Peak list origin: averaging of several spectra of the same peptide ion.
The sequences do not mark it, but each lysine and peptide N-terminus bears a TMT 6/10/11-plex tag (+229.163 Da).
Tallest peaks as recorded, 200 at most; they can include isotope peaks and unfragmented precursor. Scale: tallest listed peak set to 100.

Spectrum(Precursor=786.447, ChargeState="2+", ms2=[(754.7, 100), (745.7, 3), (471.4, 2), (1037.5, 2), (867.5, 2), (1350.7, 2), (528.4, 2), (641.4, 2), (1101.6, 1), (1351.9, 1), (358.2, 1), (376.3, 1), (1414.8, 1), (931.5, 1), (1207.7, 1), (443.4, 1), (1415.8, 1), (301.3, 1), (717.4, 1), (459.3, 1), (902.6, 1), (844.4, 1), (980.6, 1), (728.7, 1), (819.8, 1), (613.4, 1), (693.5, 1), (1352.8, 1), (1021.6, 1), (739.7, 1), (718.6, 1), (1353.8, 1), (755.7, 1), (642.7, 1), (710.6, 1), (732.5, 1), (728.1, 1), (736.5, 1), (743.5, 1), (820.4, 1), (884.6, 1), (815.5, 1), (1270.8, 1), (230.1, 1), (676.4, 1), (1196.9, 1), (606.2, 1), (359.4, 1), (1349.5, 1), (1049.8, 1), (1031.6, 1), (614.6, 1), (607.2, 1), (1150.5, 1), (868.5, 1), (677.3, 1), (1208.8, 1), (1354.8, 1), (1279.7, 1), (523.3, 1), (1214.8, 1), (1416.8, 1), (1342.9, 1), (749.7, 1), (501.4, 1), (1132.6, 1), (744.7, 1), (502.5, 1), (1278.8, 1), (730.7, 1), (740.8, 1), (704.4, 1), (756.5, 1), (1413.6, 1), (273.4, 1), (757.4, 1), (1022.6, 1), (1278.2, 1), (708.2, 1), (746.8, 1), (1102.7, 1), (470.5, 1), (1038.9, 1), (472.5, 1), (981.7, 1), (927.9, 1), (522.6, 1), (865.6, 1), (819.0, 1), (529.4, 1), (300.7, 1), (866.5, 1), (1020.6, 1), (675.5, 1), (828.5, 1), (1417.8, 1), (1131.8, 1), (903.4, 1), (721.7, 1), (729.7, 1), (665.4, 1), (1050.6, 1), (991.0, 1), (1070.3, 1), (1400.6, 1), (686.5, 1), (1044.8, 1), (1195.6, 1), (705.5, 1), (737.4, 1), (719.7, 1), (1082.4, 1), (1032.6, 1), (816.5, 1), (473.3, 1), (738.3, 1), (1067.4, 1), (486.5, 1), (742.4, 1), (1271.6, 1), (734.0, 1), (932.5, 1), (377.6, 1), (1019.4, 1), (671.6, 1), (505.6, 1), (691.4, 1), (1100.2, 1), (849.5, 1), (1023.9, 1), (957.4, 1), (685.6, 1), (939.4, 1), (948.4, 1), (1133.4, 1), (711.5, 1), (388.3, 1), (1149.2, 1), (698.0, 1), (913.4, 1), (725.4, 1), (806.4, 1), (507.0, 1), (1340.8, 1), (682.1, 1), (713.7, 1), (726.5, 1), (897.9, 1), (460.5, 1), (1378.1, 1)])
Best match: AGIGLSSSFM[Oxidation]K
Confidence: good
Alternatives: none
Modifications: oxidation on M10 | Elemental formula: C64[13C]8H120N14[15N]2O20S | Calculated mass: 1570.8795 Da | Intensity explained: 1% | Bonds covered: 1 of 10 | Order taken from the database: A1-I3, G4-K11
Peaks accounted for:
m/z 471.4: b3
m/z 472.5: b3 M+1

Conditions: Taxon: Zea mays. Fragmentation | CID. Fragments were measured at unit resolution, so match them within 0.5 m/z.